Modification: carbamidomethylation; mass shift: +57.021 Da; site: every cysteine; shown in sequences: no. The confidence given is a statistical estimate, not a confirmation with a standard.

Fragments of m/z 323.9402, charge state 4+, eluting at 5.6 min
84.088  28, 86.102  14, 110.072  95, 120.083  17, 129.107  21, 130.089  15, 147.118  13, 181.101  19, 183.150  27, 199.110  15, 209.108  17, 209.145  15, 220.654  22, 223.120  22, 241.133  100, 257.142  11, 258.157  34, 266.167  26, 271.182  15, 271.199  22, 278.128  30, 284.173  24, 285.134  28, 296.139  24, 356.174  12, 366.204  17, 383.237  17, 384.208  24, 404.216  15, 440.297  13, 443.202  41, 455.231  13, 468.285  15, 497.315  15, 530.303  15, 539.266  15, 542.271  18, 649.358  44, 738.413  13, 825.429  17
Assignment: TRPLSAHFVHK
Confidence in the match: 98%
Close rivals: none found
Mods: none | Formula: C59H93N19O14 | Theoretical neutral mass: 1291.7149 Da | Error: +12.9 ppm | Share of listed intensity explained: 51% | Residues the ladder does not order: T1-R2, P3-L4, A6-H7, H10-K11
Assigned peaks: 110.07 -> immonium H | 120.08 -> immonium F | 130.09 -> y(1)-NH3 | 241.13 -> b(2)-NH3 | 257.14 -> y(4)-NH3^2 | 258.16 -> b(2) | 284.17 -> y(2) | 285.13 -> int. HF | 366.20 -> y(3)-NH3 | 383.24 -> y(3) | 404.22 -> y(7)-H2O^2 | 440.30 -> a(4) | 443.20 -> int. SAHF | 468.29 -> b(4) | 530.30 -> y(4) | 738.41 -> y(6) | 825.43 -> y(7)

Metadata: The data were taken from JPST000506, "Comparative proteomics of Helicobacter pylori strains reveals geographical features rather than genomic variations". Recorded for this sample: organism: Helicobacter pylori. The protease used was trypsin.